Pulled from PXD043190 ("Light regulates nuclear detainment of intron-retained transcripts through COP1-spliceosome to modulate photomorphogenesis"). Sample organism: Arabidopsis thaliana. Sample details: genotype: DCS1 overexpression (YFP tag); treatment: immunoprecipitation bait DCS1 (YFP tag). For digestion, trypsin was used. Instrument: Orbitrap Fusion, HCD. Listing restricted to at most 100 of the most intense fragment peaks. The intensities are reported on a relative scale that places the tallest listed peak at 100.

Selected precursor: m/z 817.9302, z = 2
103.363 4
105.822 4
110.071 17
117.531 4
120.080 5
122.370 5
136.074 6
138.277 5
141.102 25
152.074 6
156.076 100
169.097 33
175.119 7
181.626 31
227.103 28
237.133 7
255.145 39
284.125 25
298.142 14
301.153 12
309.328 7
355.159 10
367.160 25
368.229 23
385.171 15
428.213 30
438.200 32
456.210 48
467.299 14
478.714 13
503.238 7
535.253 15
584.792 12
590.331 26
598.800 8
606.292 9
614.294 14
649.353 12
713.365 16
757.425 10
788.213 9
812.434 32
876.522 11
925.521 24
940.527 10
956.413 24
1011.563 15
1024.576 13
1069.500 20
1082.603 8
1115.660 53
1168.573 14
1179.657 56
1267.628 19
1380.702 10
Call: APEGTPAAGGM[+15.9949]LVVIVH (0.95)
Modifications: oxidation on M11 | Formula: C72H119N19O22S | Monoisotopic mass: 1633.8498 Da | Precursor mass error: -2.4 ppm | Matched intensity: 71% | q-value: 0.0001 | Observed mass: 1633.846 Da | Peptide ends: one end was not made by the enzyme | Order not fixed by the main ion series: A1-P2, G9-M11
Annotated peaks: 156.076 y1, 1179.657 y12, 1115.660 y12-64, 456.210 b5, 255.145 y2, 169.097 b2, 438.200 b5-18, 428.213 a5, 227.103 int PE, 590.331 y12^2+, 141.102 a2, 284.125 int PEG, 956.413 b11, 368.229 y3, 1069.500 b12, 1267.628 b14, 110.071 imm. H, 535.253 b6-18, 1011.563 y10, 385.171 int PEGT, 467.299 y4, 1168.573 b13, 298.142 b3, 355.159 b4, 940.527 y9, 1380.702 b15, 606.292 b7-18, 1082.603 y11, 237.133 y2-18